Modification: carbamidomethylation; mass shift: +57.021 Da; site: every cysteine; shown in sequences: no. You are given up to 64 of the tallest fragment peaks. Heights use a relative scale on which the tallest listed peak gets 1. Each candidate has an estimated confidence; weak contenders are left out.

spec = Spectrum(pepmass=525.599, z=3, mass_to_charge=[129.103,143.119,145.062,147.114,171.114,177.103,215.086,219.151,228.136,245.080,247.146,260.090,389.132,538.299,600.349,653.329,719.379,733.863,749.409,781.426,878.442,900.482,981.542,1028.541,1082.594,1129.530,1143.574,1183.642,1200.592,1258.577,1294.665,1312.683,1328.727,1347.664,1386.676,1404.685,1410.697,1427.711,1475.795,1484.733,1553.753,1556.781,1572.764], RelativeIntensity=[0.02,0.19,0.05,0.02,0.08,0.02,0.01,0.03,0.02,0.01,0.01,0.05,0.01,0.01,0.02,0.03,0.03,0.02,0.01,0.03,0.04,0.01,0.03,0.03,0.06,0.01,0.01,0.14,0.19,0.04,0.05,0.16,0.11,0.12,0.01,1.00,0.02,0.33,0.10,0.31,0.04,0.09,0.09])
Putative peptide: SGDETTSLKDYVTR with an M+3 precursor (confidence 90%)
Mods: none | Formula: C65H106N18O27 | Matched intensity: 35% | Protein match: Heat shock protein 90 (HSP-90, Q8I8Z4)
Ion assignments:
| m/z | ion |
|---|---|
| 538.299 | y4 |
| 653.329 | y5 |
| 781.426 | y6 |
| 981.542 | y8 |
| 1082.594 | y9 |
| 1183.642 | y10 |
| 1312.683 | y11 |
| 1427.711 | y12 |
| 1484.733 | y13 |
| 145.062 | b2 |
| 260.090 | b3 |
| 389.132 | b4 |
| 1294.665 | y11-H2O |
| 1410.697 | y12-NH3 |
| 733.863 | y13-H2O++ |

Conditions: Species: Diplonema papillatum. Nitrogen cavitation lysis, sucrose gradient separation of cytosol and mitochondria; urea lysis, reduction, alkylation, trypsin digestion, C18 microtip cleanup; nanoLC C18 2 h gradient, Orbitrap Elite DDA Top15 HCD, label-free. Conditions of this sample: strain: ATCC 50162; material: cells; medium: ocean salt medium with 1% horse serum and 0.04% yeast extract; time: late exponential phase. The protease here was trypsin. The experiment used LTQ Orbitrap Elite as its mass spectrometer. Fragment m/z values are singly charged equivalents where a charge could be assigned, and as recorded otherwise.